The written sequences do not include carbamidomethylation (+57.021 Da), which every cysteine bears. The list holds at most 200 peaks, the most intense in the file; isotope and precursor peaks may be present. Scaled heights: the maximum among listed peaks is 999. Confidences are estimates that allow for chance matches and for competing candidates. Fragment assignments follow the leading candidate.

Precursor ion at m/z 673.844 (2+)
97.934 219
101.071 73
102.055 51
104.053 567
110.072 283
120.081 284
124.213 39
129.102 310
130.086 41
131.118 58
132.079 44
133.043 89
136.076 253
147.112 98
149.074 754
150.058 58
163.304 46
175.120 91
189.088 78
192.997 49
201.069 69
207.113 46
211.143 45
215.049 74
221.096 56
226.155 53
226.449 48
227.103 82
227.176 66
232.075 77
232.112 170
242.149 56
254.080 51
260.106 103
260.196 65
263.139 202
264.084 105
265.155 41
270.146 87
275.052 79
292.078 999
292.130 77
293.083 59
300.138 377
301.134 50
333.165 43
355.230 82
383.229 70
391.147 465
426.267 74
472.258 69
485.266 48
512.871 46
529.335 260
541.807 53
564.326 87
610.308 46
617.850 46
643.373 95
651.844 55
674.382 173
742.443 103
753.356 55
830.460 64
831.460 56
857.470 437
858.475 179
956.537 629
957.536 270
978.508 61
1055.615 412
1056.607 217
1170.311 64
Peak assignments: 147.112 y1, 260.196 y2, 529.335 y5, 643.373 y6, 742.443 y7, 857.470 y8, 956.537 y9, 1055.615 y10, 292.078 b2, 391.147 b3, 129.102 y1-H2O, 130.086 y1-NH3, 264.084 a2, 232.112 internal-CV-CO, 260.106 internal-CV, 270.146 internal-PTA, 383.229 internal-PTAL, 104.053 immonium M, 133.043 immonium C(cam), 293.083 b2 iso1, 858.475 y8 iso1, 957.536 y9 iso1
Call: MCVVDVNPTALK
Confidence: confident
Molecular formula: C57H99N15O18S2
Monoisotopic mass: 1345.6734 Da
Share of listed intensity explained: 52%
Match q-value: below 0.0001
Order taken from the database: M1-C2, P8-A10

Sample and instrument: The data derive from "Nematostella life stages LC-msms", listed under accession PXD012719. The analysed material came from Nematostella vectensis. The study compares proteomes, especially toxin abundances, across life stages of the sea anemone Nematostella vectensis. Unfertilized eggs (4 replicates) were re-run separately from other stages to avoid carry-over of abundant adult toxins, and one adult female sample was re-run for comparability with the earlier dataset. Digestion protease: trypsin. Instrument: Q Exactive; fragmentation: HCD.